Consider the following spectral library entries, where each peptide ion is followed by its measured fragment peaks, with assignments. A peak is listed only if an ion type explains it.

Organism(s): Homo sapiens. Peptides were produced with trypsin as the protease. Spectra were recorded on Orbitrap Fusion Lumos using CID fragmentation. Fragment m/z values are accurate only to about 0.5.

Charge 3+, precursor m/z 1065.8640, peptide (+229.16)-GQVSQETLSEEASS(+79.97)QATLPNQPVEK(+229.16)
(514.30 4) b_3+ / (520.92 35) y_7++ / (601.35 3) b_4+ / (701.32 19) y_4+
(702.44 3) y_4+ isotope / (729.28 2) b_5+ / (858.30 5) b_6+ / (859.33 2) b_6+ isotope
(889.95 4) y_14++ / (959.33 6) b_7+ / (971.75 27) b_16++ / (1013.20 11) b_17-H2O++ or y_17-H3PO4++
(1040.47 100) y_7+ / (1041.54 63) y_7+ isotope / (1054.13 9) y_17-NH3++ / (1072.46 9) b_8+
(1073.27 5) b_8+ isotope / (1153.54 4) y_8+ / (1154.47 2) y_8+ isotope / (1248.37 10) b_21++
(1254.62 3) y_9+ / (1255.65 2) y_9+ isotope / (1288.61 7) b_10+ / (1417.68 4) b_11+
(1488.72 10) b_12+ / (1575.77 3) b_13+ / (1576.75 3) b_13+ isotope
Est. probability: 0.85
Next best: (+229.16)-GQVSQETLSEEAS(+79.97)SQATLPNQPVEK(+229.16) (0.10)

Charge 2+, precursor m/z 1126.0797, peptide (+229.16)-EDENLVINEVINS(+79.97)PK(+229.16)
(473.28 90) y_2+ / (474.21 19) b_2+ / (542.35 17) y_3-H3PO4+ / (603.40 7) b_3+
(656.42 26) y_4-H3PO4+ / (717.19 11) b_4+ / (769.34 13) y_5-H3PO4+ / (802.39 4) a_5+
(830.29 25) b_5+ / (831.40 5) b_5+ isotope / (868.42 9) y_6-H3PO4+ / (929.35 43) b_6+
(966.35 7) y_6+ / (997.52 6) y_7-H3PO4+ / (1025.56 5) b_7-NH3+ / (1042.47 39) b_7+
(1111.67 21) y_8-H3PO4+ / (1117.16 6) prec-H2O++ / (1156.59 13) b_8+ / (1209.67 10) y_8+
(1224.62 22) y_9-H3PO4+ / (1285.61 19) b_9+ / (1286.55 7) b_9+ isotope / (1322.58 10) y_9+
(1323.73 12) y_10-H3PO4+ / (1367.76 4) b_10-NH3+ / (1384.71 29) b_10+ / (1480.88 6) b_11-NH3+
(1497.80 33) b_11+ / (1550.85 7) y_12-H3PO4+ / (1593.84 4) b_12-H2O+ / (1611.83 28) b_12+
(1612.76 4) b_12+ isotope / (1648.83 6) y_12+ / (1679.94 7) y_13-H3PO4+ / (1680.87 100) b_13-H3PO4+
(1681.80 10) b_13-H3PO4+ isotope / (1759.84 5) y_13-H2O+ / (1777.80 8) b_14-H3PO4+
Est. probability: 0.99